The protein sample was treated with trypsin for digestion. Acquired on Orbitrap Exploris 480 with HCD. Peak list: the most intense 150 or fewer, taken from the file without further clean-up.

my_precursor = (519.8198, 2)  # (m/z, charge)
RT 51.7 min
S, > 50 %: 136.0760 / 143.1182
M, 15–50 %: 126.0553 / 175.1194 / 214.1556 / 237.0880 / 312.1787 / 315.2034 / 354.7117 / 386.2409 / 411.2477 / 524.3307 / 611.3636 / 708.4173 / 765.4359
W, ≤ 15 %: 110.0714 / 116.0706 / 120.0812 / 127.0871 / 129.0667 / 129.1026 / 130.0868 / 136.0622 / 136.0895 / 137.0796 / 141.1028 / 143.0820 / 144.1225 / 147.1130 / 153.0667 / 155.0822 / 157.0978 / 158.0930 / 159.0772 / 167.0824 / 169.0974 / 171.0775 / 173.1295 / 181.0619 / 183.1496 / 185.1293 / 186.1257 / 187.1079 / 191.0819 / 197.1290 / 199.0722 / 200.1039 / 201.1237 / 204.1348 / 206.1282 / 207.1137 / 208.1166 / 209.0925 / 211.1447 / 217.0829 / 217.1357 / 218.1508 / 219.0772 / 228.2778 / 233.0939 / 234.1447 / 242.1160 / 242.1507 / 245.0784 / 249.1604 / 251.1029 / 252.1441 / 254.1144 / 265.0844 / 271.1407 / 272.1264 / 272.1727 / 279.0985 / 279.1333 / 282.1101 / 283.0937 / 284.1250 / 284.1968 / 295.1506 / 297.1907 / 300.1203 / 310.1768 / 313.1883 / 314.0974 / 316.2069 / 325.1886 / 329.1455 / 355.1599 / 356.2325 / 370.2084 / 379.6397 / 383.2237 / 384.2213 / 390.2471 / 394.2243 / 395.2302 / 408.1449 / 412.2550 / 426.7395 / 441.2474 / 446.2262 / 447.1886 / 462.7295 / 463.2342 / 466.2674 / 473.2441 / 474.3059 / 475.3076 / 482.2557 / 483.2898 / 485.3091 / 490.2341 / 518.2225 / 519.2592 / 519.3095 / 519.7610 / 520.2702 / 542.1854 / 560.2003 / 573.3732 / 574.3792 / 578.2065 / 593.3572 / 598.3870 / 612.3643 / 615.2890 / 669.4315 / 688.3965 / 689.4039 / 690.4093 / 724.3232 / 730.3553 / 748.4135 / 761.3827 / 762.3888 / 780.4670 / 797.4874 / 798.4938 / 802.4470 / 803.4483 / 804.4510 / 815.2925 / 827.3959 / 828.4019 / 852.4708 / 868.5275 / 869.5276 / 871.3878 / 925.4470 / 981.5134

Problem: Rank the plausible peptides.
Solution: (+57.02)-IAQAIVAPAK
Confidence: fairly confident, 85%
Not ruled out: another sequence or form [doubtful, 15%]

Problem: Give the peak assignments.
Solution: 147.1130 -> y1 +K, 218.1508 -> y2 +A, 315.2034 -> y3 +P, 386.2409 -> y4 +A, 485.3091 -> y5 +V, 669.4315 -> y7 +AI, 797.4874 -> y8 +Q, 868.5275 -> y9 +A, 242.1507 -> b2 +(+57.02)-IA, 370.2084 -> b3 +Q, 441.2474 -> b4 +A, 129.1026 -> y1-H2O, 130.0868 -> y1-NH3, 201.1237 -> y2-NH3, 297.1907 -> y3-H2O, 780.4670 -> y8-NH3, 143.1182 -> a1, 214.1556 -> a2, 271.1407 -> int(AQA), 284.1968 -> int(AIV), 313.1883 -> int(QAI), 412.2550 -> int(QAIV), 144.1225 -> a1 13C, 316.2069 -> y3 13C, 798.4938 -> y8 13C, 869.5276 -> y9 13C

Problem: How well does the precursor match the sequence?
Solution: A theoretical m/z of 519.8189 puts the error at +1.7 ppm.